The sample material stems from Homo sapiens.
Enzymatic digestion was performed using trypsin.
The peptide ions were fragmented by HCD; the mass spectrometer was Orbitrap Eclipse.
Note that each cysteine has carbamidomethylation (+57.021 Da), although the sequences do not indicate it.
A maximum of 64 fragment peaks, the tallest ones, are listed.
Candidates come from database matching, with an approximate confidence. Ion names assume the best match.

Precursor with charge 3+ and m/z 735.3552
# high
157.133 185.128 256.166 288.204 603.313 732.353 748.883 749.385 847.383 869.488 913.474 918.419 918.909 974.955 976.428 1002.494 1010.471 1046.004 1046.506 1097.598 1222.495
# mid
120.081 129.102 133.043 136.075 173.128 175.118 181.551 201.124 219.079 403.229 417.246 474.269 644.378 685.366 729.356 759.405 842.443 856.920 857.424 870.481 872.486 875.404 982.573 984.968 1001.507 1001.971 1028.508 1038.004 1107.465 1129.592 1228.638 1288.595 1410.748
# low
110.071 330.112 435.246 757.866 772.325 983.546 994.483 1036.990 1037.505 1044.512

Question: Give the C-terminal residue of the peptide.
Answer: Arginine, symbol R.

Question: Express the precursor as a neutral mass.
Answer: Mass (neutral) 2203.044 Da, computed as (m/z − 1.00728) × 3.

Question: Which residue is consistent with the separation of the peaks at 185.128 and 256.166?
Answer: The spacing comes out at 71.038. That corresponds to alanine (A), residue mass 71.037.

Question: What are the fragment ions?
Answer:
y1 175.118
y2 288.204
y3 403.229
y4 474.269
y5 603.313
y6 732.353
y7 847.383
y8 976.428
y9 1107.465
y10 1222.495
y15^2 918.419
y16^2 974.955
y17^2 1010.471
b2 185.128
b3 256.166
b8 869.488
b8^2 435.246
b9 982.573
b10 1097.598
b11 1228.638
y17-17^2 1001.971
a2 157.133
precursor-18^3 729.356
internal LS-28 173.128
internal LS 201.124

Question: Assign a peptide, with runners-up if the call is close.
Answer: ALALSRQEIDMEDEEADLR (99%)

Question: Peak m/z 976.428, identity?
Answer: The peak at m/z 976.428 belongs to y8, i.e. the last 8 residues (EDEEADLR), charge 1+.

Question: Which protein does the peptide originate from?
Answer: Ataxin-3 (ATXN3, P54252), residues 232 to 250.

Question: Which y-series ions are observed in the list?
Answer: y1, y2, y3, y4, y5, y6, y7, y8, y9, y10, y15, y16 and y17.